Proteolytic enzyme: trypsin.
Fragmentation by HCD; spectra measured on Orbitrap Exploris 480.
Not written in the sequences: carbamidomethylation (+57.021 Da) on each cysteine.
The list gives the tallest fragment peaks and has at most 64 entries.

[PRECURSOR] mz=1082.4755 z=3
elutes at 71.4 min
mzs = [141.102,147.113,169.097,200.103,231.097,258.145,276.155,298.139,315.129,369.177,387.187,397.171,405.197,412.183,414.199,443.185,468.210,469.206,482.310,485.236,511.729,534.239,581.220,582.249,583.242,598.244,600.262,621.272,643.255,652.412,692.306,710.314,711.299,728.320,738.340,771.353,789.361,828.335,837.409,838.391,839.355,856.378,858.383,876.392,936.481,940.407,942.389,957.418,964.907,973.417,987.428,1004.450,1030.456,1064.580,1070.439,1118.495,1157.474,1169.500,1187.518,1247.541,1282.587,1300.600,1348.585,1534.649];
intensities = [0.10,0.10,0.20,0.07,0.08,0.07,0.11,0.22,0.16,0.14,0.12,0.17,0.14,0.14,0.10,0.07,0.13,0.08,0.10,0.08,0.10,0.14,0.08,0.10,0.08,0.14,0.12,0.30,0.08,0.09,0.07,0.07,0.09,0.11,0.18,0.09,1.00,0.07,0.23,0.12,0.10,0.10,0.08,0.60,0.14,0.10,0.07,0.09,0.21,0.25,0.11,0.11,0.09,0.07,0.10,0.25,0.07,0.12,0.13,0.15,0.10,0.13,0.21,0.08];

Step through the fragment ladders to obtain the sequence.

Precursor m/z 1082.4755, charge 3+, neutral mass 3244.405 Da.

For the y series, read from the C-terminus and start from water plus a proton (19.018):
y1 147.113: +128.095 = K
y2 276.155: +129.042 = E
y3 405.197: +129.042 = E
y4 534.239: +129.042 = E
y5 621.272: +87.033 = S
y6 692.306: +71.034 = A
y7 789.361: +97.055 = P
y8 876.392: +87.031 = S
y9 1004.450: +128.058 = Q
y10 1118.495: +114.045 = N
y11 1247.541: +129.046 = E
y12 1348.585: +101.044 = T
y? 1534.649: +186.064 = tentatively W, or A + D, or E + G, order unknown
Remainder from the last y ion to MH+: 1710.76 = a gap, not read here

b series | from N-terminus | start H+ (1.007):
b2 200.103: +199.096 = tentatively A + Q, order unknown
b3 315.129: +115.026 = D
b4 414.199: +99.070 = V
b5 485.236: +71.037 = A
b6 600.262: +115.026 = D
b7 728.320: +128.058 = Q
b8 856.378: +128.058 = Q
b9 957.418: +101.040 = T
b11 1187.518: +230.100 = tentatively E + T, or M + V, order unknown
b12 1300.600: +113.082 = L/I

The complement of y 1534.649 lies 411.17 from b 1300.600: a gap, not read here

Putting the steps together: <199.096>DVADQQT<230.100>L<411.17><186.064>TENQSPASEEEK. This is not a full sequence. Mass does not tell L from I, so L stands for either.

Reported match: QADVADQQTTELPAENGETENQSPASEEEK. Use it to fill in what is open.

QA accounts for the 199.096 gap (calc. 199.096).
TE accounts for the 230.100 gap (calc. 230.090).
PAEN accounts for the 411.17 gap (calc. 411.175).
GE accounts for the 186.064 gap (calc. 186.064).
Calculated mass 3244.413 Da; observed 3244.405 Da.

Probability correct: 99%
Annotated peaks: 147.113 (y1), 276.155 (y2), 405.197 (y3), 534.239 (y4), 621.272 (y5), 692.306 (y6), 789.361 (y7), 876.392 (y8), 1004.450 (y9), 1118.495 (y10), 1247.541 (y11), 1348.585 (y12), 1534.649 (y14), 973.417 (y18++), 200.103 (b2), 315.129 (b3), 414.199 (b4), 485.236 (b5), 600.262 (b6), 728.320 (b7), 856.378 (b8), 957.418 (b9), 1187.518 (b11), 1300.600 (b12), 258.145 (y2-H2O), 387.187 (y3-H2O), 771.353 (y7-H2O), 858.383 (y8-H2O), 987.428 (y9-NH3), 964.907 (y18-NH3++), 397.171 (b4-NH3), 468.210 (b5-NH3), 582.249 (b6-H2O), 710.314 (b7-H2O), 711.299 (b7-NH3), 839.355 (b8-NH3), 940.407 (b9-NH3), 1169.500 (b11-H2O), 1282.587 (b12-H2O), 141.102 (int. PA-CO), 169.097 (int. PA), 231.097 (int. TE), 298.139 (int. PAE), 412.183 (int. PAEN), 443.185 (int. ADQQ), 469.206 (int. PAENG), 598.244 (int. PAENGE), 643.255 (int. PASEEE)